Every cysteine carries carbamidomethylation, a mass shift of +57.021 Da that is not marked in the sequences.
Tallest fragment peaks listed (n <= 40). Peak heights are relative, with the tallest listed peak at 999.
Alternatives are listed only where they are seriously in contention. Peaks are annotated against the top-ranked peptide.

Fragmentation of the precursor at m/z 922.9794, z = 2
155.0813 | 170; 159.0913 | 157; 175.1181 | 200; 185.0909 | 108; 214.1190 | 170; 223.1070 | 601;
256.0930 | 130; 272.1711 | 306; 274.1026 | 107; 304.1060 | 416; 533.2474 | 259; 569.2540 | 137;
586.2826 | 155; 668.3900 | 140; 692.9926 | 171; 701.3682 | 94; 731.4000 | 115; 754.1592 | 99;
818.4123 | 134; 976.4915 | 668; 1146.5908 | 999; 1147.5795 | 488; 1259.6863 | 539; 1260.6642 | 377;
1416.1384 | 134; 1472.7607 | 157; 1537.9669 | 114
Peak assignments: y1 +R at 175.1181, y2 +P at 272.1711, y4 +TC at 533.2474, y7 +SVV at 818.4123, y9 +GT at 976.4915, y11 +GI at 1146.5908, y12 +I at 1259.6863, b3 +GSE at 274.1026, b6 +VNV at 586.2826, b3-H2O at 256.0930, b6-NH3 at 569.2540, int(VN) at 214.1190
Best candidate: GSEVNVIGIGTSVVTCPR
Chance of being right: 0.99
Monoisotopic mass: 1843.9462 Da
Order not fixed by the main ion series: G1-E3, V4-V6, G8-I9, G10-T11, S12-V14, T15-C16

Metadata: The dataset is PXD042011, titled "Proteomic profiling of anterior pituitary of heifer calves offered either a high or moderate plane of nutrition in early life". The sample derives from Bos taurus. Experimental condition: material: anterior pituitary; time: 21 weeks of age. The digest was prepared with trypsin. Tandem mass spectra were obtained on Q Exactive HF by means of HCD fragmentation.